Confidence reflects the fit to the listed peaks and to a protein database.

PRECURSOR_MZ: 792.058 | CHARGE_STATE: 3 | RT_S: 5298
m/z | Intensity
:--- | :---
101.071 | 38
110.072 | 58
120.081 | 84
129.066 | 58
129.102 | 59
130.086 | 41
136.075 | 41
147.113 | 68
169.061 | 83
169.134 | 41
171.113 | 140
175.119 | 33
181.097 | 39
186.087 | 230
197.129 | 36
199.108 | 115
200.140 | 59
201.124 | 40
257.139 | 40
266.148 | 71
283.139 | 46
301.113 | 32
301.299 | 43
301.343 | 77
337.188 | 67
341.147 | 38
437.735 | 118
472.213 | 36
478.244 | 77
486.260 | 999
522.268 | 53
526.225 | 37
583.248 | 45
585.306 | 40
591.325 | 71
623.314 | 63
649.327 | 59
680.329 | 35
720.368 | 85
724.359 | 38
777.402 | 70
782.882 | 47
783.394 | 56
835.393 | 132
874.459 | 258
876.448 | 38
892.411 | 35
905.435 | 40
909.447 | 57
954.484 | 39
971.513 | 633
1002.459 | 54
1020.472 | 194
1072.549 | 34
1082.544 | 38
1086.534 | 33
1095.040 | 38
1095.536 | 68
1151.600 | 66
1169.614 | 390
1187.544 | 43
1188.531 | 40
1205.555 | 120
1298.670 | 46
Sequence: GQPPAATGPGADGQPTPPWITMAR
Assignment confidence: 99%
Runners-up: nothing close
Modified residues: none; Formula: C104H160N30O32S; Theoretical neutral mass: 2373.1536 Da; Explained intensity: 76%; Bonds covered: 14 of 23; From protein: Capping protein inhibiting regulator of actin like (Cracdl, E9Q3M9); Protein positions: 1021-1044; Protein's organism: Mus musculus; Order taken from the database: G1-Q2, P4-A6, P9-A11, G13-Q14, P18-W19, T21-A23
Fragment ions: 486.260 [y8^2+] | 971.513 [y8] | 1169.614 [y10] | 874.459 [y7] | 186.087 [b2] | 1020.472 [b12] | 171.113 [internal PT-28] | 1205.555 [b14] | 437.735 [y7^2+] | 199.108 [internal PT] | 169.061 [b2-17] | 478.244 [y4] | 591.325 [y5] | 266.148 [internal PPA] | 1095.536 [y22^2+ M+1] | 337.188 [internal PPAA] | 1151.600 [y10-18] | 623.314 [b7] | 129.066 [internal GA] | 1002.459 [b12-18] | 522.268 [b6] | 283.139 [b3] | 1187.544 [b14-18] | 905.435 [b11] | 1188.531 [b14-17] | 585.306 [y10^2+] | 181.097 [internal PT-18] | 954.484 [y8-17] | 341.147 [internal PGAD] | 1095.040 [y22^2+] | 101.071 [imm. Q] | 526.225 [internal PGADGQ] | 680.329 [b8] | 1072.549 [y9] | 175.119 [y1] | 1086.534 [y22-17^2+] | 301.113 [internal DGQ]

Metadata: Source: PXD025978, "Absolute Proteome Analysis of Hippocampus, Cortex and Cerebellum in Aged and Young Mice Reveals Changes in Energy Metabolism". This sample is of Mus musculus origin. Sample details: strain: C57BL/10J; extract: SDS lysate, MED FASP LysC and trypsin digest. Digestion enzyme: trypsin. Acquired on Q Exactive HF with HCD.